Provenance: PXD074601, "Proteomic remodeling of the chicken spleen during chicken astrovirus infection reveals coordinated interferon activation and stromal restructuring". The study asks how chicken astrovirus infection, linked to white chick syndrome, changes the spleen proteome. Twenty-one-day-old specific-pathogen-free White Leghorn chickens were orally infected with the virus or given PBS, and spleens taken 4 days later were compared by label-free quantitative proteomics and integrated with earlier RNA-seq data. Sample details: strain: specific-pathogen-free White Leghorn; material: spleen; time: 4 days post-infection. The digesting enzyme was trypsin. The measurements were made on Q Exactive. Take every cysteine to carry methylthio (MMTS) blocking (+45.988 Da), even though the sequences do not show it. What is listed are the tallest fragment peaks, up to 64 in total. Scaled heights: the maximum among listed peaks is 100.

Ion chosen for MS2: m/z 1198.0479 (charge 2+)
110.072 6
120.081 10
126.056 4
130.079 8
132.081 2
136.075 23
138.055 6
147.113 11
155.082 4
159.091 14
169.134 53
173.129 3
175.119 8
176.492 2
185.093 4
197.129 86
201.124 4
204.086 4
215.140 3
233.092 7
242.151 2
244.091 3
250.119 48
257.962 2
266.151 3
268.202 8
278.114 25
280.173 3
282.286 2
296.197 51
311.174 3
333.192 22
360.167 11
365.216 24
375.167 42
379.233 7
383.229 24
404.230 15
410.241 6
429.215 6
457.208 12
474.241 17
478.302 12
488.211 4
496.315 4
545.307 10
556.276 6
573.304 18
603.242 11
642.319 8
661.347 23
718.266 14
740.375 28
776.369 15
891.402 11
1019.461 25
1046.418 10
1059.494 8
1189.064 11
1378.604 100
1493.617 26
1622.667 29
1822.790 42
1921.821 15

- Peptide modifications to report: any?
  No, none.

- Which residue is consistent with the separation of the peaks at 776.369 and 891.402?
  The residue mass of aspartate (D) is 115.027, which matches the gap of 115.033.

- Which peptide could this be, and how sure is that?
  {"NYPVVSIEDPFDQDDWAAWK": "99%"}

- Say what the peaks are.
  120.081 immonium F; 136.075 immonium Y; 147.113 y_1; 159.091 immonium W; 169.134 internal PV-28; 173.129 internal SI-28; 197.129 internal PV; 201.124 internal SI; 244.091 internal DQ; 250.119 a_2; 278.114 b_2; 296.197 internal PVV; 333.192 y_2; 375.167 b_3; 383.229 internal PVVS; 404.230 y_3; 457.208 b_4-17; 474.241 b_4; 488.211 internal PFDQ; 496.315 internal PVVSI; 545.307 a_5; 556.276 b_5-17; 573.304 b_5; 603.242 internal PFDQD; 642.319 b_6-18; 661.347 y_5; 718.266 internal PFDQDD; 776.369 y_6; 891.402 y_7; 1019.461 y_8; 1059.494 y_18^2; 1378.604 y_11; 1622.667 y_13; 1822.790 y_15

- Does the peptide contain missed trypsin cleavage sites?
  Missed cleavages: none.